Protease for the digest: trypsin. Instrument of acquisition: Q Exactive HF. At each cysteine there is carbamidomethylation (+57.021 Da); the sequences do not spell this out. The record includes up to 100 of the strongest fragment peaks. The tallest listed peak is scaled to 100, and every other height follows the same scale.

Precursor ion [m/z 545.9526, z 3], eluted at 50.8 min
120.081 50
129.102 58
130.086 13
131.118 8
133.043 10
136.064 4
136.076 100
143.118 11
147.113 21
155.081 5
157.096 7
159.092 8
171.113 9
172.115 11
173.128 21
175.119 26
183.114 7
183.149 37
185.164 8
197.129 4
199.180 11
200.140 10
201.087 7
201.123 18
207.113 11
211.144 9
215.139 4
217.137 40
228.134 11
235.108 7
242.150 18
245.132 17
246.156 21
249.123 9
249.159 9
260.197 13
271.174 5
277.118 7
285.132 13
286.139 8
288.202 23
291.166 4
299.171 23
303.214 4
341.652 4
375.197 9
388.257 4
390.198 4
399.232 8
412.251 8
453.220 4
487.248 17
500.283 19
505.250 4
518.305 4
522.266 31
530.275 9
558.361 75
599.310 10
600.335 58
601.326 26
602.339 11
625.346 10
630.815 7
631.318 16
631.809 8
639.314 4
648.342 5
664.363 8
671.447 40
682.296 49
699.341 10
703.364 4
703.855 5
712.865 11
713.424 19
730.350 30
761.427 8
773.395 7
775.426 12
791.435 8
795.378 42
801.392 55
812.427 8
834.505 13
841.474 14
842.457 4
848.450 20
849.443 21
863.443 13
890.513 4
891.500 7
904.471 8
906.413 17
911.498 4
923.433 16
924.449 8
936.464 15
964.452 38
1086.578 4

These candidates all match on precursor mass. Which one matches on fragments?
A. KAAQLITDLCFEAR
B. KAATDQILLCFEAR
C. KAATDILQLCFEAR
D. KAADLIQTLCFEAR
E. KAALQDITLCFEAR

C, KAATDILQLCFEAR. In terms of matched b and y ions, the counts are 11 for A, 11 for B, 14 for C, 10 for D and 10 for E.

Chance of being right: 90%
Identified fragments:
175.119 y1
246.156 y2
375.197 y3
522.266 y4
682.296 y5
341.652 y5++
795.378 y6
923.433 y7
200.140 b2
271.174 b3
487.248 b5
600.335 b6
713.424 b7
841.474 b8
906.413 y7-NH3
453.220 y7-H2O++
183.114 b2-NH3
120.081 imm F
133.043 imm C(cam)